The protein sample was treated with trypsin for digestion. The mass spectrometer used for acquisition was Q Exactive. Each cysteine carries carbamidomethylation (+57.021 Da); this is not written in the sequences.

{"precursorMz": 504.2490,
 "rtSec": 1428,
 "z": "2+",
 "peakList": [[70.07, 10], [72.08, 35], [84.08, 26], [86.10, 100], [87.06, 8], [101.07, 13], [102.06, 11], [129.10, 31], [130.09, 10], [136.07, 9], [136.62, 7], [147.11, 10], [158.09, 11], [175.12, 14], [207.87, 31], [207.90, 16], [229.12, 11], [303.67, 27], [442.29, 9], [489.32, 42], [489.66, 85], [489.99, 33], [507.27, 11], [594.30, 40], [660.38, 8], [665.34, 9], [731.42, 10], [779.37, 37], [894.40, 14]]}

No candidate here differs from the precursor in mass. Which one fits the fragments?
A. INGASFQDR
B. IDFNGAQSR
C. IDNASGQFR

C
In terms of matched b and y ions, the counts are 2 for A, 4 for B and 7 for C.

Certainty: almost certain, 99%
Matched peaks: 175.12 is y1, 507.27 is y4, 594.30 is y5, 665.34 is y6, 779.37 is y7, 894.40 is y8, 229.12 is b2, 158.09 is y1-NH3, 86.10 is immonium L/I, 87.06 is immonium N, 101.07 is immonium Q